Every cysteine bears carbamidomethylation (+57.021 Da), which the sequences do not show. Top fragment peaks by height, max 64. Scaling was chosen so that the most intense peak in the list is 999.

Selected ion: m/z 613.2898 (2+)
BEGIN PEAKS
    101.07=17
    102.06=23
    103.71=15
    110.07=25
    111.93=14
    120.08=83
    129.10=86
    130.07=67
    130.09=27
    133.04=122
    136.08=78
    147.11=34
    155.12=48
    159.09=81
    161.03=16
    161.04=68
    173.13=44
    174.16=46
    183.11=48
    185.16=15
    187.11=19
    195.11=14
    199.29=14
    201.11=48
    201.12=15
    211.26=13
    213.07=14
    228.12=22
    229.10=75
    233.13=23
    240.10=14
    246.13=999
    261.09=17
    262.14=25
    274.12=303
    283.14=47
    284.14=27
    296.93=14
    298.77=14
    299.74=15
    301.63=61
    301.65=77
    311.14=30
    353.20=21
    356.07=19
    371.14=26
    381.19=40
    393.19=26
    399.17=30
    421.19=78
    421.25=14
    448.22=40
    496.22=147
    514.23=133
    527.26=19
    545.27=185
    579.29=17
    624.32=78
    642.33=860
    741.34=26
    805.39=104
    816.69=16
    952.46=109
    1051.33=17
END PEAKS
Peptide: CIFYPPWDK
Certainty: confident
Elemental formula: C60H80N12O14S
Error: +1.0 ppm
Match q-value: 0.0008
Order not fixed by the main ion series: C1-I2
Identified fragments: a2 = 246.13, y5 = 642.33, b2 = 274.12, y4 = 545.27, internal-PPWD = 496.22, a1 = 133.04, y7 = 952.46, y6 = 805.39, y1-H2O = 129.10, imm F = 120.08, imm W = 159.09, imm Y = 136.08, b3 = 421.19, y5-H2O = 624.32, internal-FY-CO = 283.14, internal-PPW = 381.19, y3 = 448.22, y1 = 147.11, internal-PWD = 399.17, internal-FY = 311.14, y1-NH3 = 130.09, internal-PW = 284.14, a3 = 393.19, y2 = 262.14, y4-H2O = 527.26, internal-PP = 195.11

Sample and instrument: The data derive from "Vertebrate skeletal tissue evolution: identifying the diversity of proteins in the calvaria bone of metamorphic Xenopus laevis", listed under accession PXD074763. The sample analysed here came from Xenopus laevis. Recorded for this sample: material: calvaria bone (frontoparietal); time: stage NF60 (metamorphic tadpole). Protein digestion was performed with trypsin. Acquired on Q Exactive HF-X with HCD.